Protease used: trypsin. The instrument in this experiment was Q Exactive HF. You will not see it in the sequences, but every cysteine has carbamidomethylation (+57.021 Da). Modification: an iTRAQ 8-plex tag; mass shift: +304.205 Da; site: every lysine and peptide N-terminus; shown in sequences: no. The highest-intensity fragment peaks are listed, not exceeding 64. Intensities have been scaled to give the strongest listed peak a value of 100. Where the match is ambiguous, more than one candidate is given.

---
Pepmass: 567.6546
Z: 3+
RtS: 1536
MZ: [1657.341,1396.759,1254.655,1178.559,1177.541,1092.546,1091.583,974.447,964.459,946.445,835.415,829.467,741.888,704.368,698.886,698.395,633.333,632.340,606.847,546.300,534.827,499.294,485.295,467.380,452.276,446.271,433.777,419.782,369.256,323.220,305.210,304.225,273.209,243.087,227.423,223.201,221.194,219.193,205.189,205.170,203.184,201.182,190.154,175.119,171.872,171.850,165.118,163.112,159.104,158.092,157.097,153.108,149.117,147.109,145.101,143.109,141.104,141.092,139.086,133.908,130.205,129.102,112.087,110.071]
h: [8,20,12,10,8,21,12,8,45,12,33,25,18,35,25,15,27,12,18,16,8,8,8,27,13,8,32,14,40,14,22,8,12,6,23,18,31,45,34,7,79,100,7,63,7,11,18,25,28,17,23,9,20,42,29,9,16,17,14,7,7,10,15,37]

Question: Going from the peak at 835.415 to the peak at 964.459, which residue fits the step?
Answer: Difference 129.044, in line with glutamate (E) (residue mass 129.043).

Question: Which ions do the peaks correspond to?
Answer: {"175.119": "y1", "964.459": "y9", "369.256": "b1^2", "704.368": "y7", "835.415": "y8", "433.777": "b2^2", "633.333": "y6", "305.210": "whole tag", "606.847": "b6^2", "158.092": "y1-NH3", "546.300": "y5", "112.087": "imm(R-NH3)", "946.445": "y9-H2O", "499.294": "b3^2", "534.827": "b4^2"}

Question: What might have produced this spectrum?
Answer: KEMASGVNTR - 99%

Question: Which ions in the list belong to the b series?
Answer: b1, b2, b3, b4 and b6.